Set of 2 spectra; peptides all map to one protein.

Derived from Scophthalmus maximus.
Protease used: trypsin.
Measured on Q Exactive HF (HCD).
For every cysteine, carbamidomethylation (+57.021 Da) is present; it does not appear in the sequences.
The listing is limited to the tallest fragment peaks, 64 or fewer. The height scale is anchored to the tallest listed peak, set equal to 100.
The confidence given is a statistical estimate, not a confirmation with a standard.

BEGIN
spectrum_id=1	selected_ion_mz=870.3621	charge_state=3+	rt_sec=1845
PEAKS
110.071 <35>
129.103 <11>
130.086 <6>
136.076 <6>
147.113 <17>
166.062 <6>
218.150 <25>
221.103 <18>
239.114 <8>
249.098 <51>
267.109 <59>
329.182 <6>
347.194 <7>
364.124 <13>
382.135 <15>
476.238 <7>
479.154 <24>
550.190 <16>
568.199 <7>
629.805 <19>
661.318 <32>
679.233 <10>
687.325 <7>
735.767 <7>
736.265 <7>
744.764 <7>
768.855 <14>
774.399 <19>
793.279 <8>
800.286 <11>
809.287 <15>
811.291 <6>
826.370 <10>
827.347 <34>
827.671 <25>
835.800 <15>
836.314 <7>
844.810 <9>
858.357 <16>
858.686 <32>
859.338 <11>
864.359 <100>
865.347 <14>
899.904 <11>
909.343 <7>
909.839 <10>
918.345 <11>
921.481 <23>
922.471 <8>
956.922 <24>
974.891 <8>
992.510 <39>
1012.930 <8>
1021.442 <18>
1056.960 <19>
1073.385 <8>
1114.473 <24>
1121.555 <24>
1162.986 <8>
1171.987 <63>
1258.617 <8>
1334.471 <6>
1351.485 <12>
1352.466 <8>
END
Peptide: EHDDAENFDYDHEAFLGQEEAK (99%)
Annotated peaks: prec-H2O+++ 864.359 | y20++ 1171.987 | b2 267.109 | b2-H2O 249.098 | y9 992.510 | imm(H) 110.071 | y21+++ 827.347 | y6 661.318 | y2 218.150 | y10 1121.555 | y19++ 1114.473 | y16++ 956.922 | b4-H2O 479.154 | y8 921.481 | y18++ 1056.960 | y11++ 629.805 | y7 774.399 | y17++ 1021.442 | y1 147.113 | b5-H2O 550.190 | b13++ 809.287 | b3 382.135 | b14-H2O++ 835.800 | y13++ 768.855 | b3-H2O 364.124 | b11 1351.485 | b15++ 918.345 | b13-H2O++ 800.286 | y15++ 899.904 | y1-H2O 129.103 | b6-H2O 679.233 | y14++ 826.370 | b15-NH3++ 909.839 | b14++ 844.810 | b16++ 974.891 | a2 239.114 | y17-NH3++ 1012.930 | y20-H2O++ 1162.986 | y11 1258.617 | b7-H2O 793.279 | b9 1073.385 | y12++ 687.325 | b12++ 744.764 | y4 476.238 | y3 347.194 | b12-NH3++ 736.265 | b5 568.199 | b12-H2O++ 735.767 | b15-H2O++ 909.343 | b7 811.291 | y3-H2O 329.182 | b11-NH3 1334.471 | y1-NH3 130.086 | imm(Y) 136.076

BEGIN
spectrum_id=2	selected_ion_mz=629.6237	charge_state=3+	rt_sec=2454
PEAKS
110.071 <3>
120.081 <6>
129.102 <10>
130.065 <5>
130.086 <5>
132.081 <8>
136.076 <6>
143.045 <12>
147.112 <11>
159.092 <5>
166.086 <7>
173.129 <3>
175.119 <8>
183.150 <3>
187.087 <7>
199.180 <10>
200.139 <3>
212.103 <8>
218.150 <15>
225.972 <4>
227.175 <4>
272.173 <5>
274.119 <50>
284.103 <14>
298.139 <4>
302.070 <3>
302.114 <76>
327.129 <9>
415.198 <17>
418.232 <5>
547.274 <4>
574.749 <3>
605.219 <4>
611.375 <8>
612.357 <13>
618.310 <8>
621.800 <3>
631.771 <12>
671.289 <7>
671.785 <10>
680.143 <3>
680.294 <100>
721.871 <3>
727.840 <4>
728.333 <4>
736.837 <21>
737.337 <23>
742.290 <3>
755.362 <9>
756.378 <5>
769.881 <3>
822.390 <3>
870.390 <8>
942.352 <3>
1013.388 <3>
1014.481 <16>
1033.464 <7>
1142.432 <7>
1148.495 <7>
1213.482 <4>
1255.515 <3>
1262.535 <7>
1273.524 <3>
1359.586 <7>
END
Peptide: DWILPNDYDHAEAEAK (99%)
Annotated peaks: y12++ 680.294 | b2 302.114 | a2 274.119 | y13++ 13C 737.337 | y13++ 736.837 | b3 415.198 | y2 218.150 | b2-H2O 284.103 | y11++ 631.771 | y1 147.112 | y1-H2O 129.102 | y12-NH3++ 671.785 | int. IL-CO 199.180 | y7 755.362 | int. PND 327.129 | y8 870.390 | int. PN 212.103 | y6 618.310 | y9 1033.464 | y12-H2O++ 671.289 | y10 1148.495 | y11 1262.535 | y12 1359.586 | imm(Y) 136.076 | y1-NH3 130.086 | imm(W) 159.092 | y4 418.232 | y13-NH3++ 728.333 | y13-H2O++ 727.840 | y5 547.274 | int. IL 227.175 | int. PNDYD 605.219 | imm(H) 110.071 | y10++ 574.749 | y2-H2O 200.139

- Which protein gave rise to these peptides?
  Calumenin b (calub, A0A2U9BW86).

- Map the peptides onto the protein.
  EHDDAENFDYDHEAFLGQEEAK (38-59), DWILPNDYDHAEAEAK (256-271).

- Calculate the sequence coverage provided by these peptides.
  Of the 315 residues in the protein, the peptides cover 38, or 12%.